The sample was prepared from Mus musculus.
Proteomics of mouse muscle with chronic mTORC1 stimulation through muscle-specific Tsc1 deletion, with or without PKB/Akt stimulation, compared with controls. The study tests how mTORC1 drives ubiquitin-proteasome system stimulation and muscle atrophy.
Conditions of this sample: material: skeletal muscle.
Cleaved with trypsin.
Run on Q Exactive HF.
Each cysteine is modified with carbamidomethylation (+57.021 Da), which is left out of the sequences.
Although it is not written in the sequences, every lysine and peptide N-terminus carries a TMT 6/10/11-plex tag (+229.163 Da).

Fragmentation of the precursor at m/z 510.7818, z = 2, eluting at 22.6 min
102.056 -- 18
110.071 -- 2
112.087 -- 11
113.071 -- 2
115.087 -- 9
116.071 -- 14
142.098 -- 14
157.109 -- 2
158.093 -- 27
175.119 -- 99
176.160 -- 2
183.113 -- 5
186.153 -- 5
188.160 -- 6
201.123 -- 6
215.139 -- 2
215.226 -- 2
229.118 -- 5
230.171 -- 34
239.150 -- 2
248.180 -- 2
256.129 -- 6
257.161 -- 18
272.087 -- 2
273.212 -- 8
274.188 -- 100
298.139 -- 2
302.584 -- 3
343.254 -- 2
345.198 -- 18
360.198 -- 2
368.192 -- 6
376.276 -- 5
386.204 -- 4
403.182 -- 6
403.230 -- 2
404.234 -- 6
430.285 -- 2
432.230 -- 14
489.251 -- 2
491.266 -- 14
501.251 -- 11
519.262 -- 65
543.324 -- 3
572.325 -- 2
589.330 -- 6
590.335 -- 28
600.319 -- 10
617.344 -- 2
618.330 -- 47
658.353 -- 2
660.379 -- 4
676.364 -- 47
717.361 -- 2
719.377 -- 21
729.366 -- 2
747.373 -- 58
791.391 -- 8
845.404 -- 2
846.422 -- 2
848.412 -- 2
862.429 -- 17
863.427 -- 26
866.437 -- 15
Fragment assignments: 175.119 y_1 | 274.188 y_2 | 403.230 y_3 | 589.330 y_5 | 676.364 y_6 | 345.198 b_1 | 432.230 b_2 | 519.262 b_3 | 618.330 b_4 | 747.373 b_5 | 157.109 y_1-H2O | 158.093 y_1-NH3 | 257.161 y_2-NH3 | 386.204 y_3-NH3 | 658.353 y_6-H2O | 501.251 b_3-H2O | 600.319 b_4-H2O | 729.366 b_5-H2O | 404.234 a_2 | 491.266 a_3 | 590.335 a_4 | 719.377 a_5 | 201.123 int VE-CO | 229.118 int VE | 403.182 int SSVE | 102.056 imm E | 112.087 imm R-NH3 | 230.171 tag ion
Peptide candidates:
1) DSSVEVR (99%)
Monoisotopic mass: 1019.5450 Da
Taxon: Mus musculus
Precursor neutral mass: 1019.549 Da
Order taken from the database: none